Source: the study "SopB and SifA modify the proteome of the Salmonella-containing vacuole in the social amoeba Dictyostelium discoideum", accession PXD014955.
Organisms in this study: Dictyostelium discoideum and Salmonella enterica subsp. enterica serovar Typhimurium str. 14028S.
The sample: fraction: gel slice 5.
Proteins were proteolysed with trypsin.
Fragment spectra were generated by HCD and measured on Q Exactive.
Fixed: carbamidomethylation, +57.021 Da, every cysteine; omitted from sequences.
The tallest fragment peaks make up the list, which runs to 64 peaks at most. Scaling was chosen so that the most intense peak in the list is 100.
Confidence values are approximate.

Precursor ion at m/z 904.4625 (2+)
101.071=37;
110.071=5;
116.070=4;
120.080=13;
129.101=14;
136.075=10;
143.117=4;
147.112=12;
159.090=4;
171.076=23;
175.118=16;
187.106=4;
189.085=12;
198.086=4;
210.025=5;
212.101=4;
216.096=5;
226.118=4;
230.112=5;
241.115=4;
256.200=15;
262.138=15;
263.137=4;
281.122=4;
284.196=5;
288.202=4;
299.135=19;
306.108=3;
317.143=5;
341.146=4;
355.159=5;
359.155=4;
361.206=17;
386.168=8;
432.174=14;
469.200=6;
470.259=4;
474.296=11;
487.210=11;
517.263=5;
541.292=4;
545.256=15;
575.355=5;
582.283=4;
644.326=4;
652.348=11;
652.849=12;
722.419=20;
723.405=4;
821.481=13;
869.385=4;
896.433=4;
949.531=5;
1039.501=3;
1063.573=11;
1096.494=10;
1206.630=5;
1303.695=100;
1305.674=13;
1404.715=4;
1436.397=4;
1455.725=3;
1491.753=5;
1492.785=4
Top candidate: STQSTPE(me)NQVFTSVLR
How sure: probable
PTMs: methylation on E7
Molecular formula: C77H126N22O28
Calculated monoisotopic mass: 1806.9112 Da
Matched intensity: 62%
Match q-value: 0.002
Taxon: Dictyostelium discoideum
Measured neutral mass: 1806.910 Da
Residues whose order the peaks leave open: S1-T2, S13-V14
Fragment ions:
101.071=37 <immonium Q>;
110.071=5 <n/a>;
116.070=4 <n/a>;
120.080=13 <immonium F>;
129.101=14 <n/a>;
136.075=10 <n/a>;
143.117=4 <n/a>;
147.112=12 <n/a>;
159.090=4 <n/a>;
171.076=23 <b2-H2O>;
175.118=16 <y1>;
187.106=4 <internal-SV>;
189.085=12 <b2>;
198.086=4 <internal-QS-H2O>;
210.025=5 <n/a>;
212.101=4 <internal-TQ-H2O>;
216.096=5 <internal-QS>;
226.118=4 <n/a>;
230.112=5 <internal-TQ>;
241.115=4 <internal-PE(me)>;
256.200=15 <n/a>;
262.138=15 <n/a>;
263.137=4 <n/a>;
281.122=4 <n/a>;
284.196=5 <n/a>;
288.202=4 <y2>;
299.135=19 <b3-H2O>;
306.108=3 <n/a>;
317.143=5 <b3>;
341.146=4 <n/a>;
355.159=5 <internal-PE(me)N>;
359.155=4 <n/a>;
361.206=17 <n/a>;
386.168=8 <b4-H2O>;
432.174=14 <n/a>;
469.200=6 <n/a>;
470.259=4 <n/a>;
474.296=11 <y4>;
487.210=11 <b5-H2O>;
517.263=5 <n/a>;
541.292=4 <n/a>;
545.256=15 <n/a>;
575.355=5 <y5>;
582.283=4 <internal-PE(me)NQV>;
644.326=4 <n/a>;
652.348=11 <y11²⁺>;
652.849=12 <y11²⁺ iso1>;
722.419=20 <y6>;
723.405=4 <n/a>;
821.481=13 <y7>;
869.385=4 <n/a>;
896.433=4 <n/a>;
949.531=5 <y8>;
1039.501=3 <n/a>;
1063.573=11 <y9>;
1096.494=10 <n/a>;
1206.630=5 <y10>;
1303.695=100 <y11>;
1305.674=13 <n/a>;
1404.715=4 <y12>;
1436.397=4 <n/a>;
1455.725=3 <n/a>;
1491.753=5 <y13>;
1492.785=4 <n/a>